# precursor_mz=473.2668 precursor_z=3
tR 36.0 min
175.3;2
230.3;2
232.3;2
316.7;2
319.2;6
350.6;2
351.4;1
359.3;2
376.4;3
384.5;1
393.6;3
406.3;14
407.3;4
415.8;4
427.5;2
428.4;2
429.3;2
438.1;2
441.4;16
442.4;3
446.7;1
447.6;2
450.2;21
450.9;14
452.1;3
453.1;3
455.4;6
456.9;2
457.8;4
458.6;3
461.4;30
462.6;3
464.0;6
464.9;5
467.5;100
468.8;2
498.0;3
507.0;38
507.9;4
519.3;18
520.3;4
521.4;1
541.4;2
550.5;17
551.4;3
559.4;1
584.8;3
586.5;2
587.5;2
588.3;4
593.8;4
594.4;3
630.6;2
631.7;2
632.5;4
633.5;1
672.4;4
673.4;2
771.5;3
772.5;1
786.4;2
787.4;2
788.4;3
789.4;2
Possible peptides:
1) K(tmt)DDPTLLSSGR - fairly high
2) (tmt)-KDDPTLLSSGR - very low
Elemental formula: C57[13C]4H105N16[15N]O21 | Error: +0.7 ppm | Explained intensity: 63% | Cleavages seen: 6 of 10 | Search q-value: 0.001 | Protein: Protein-L-isoaspartate(D-aspartate) O-methyltransferase (PCMT1, P22061) | Location: 125-135 | Precursor neutral mass: 1416.779 Da
Fragment annotation under the best match:
y2	232.3
y3	319.2
y4	406.3
y4 isotope	407.3
y8++	415.8
b6-H2O++	441.4
b6++	450.2
b2-H2O	455.4
prec-H2O+++	467.5
b7++	507.0
y5	519.3
y5 isotope	520.3
b8++	550.5
b3	588.3
y6	632.5
y6 isotope	633.5
b5	786.4

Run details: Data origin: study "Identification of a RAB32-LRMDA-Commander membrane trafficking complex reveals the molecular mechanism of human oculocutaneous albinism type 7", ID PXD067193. Sample source (organism): Homo sapiens. Experimental condition: material: GFP-trap pulldown from cultured cells; treatment: GFP-trap pull-down; method: TMT 10plex, high-pH fractionated, SPS-MS3, Proteome Discoverer result file. The protein sample was treated with trypsin for digestion. Fragmentation by CID. Expect fragment mass errors of up to 0.5 m/z.